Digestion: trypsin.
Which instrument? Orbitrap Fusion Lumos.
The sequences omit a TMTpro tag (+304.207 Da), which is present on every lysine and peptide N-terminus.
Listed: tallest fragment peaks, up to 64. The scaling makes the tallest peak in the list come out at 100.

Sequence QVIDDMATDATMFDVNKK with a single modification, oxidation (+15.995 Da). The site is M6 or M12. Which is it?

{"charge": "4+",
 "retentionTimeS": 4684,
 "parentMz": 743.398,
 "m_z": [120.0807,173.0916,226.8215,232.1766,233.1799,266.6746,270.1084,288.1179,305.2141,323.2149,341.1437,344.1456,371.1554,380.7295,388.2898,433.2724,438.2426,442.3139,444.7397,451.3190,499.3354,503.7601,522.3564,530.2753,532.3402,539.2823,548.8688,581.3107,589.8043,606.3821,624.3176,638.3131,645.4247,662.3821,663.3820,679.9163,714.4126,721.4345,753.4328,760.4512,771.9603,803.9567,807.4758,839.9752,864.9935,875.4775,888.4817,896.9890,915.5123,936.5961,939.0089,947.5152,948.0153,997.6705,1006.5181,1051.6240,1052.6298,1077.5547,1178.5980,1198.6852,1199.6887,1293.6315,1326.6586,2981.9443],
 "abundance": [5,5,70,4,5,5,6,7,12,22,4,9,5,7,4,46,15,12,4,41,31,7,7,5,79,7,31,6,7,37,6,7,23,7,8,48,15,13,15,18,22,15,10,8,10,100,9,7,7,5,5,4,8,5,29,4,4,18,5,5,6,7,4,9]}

It sits on M12: QVIDDMATDATM(+15.99)FDVNKK. Checked against y7 2+ at 753.4328, b6 at 1006.5181 and b7 at 1077.5547: M12 fits, no fit for M6.

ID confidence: very strong, 99%
Peak assignments:
120.0807 → imm. F
173.0916 → int AT
270.1084 → int ATD-H2O
288.1179 → int ATD
305.2141 → intact tag
344.1456 → int IDD
433.2724 → b1
442.3139 → y2 2+
451.3190 → y1
499.3354 → y3 2+
532.3402 → b2
548.8688 → y4 2+
606.3821 → y5 2+
645.4247 → b3
679.9163 → y6 2+
721.4345 → y7-CH4SO 2+
753.4328 → y7 2+
760.4512 → b4
771.9603 → y8-CH4SO 2+
803.9567 → y8 2+
864.9935 → y10-CH4SO 2+
875.4775 → b5
888.4817 → y10-NH3 2+
896.9890 → y10 2+
915.5123 → y11-CH4SO 2+
939.0089 → y11-NH3 2+
947.5152 → y11 2+
948.0153 → y11 2+ 13C
997.6705 → y3
1006.5181 → b6
1077.5547 → b7
1178.5980 → b8
1293.6315 → b9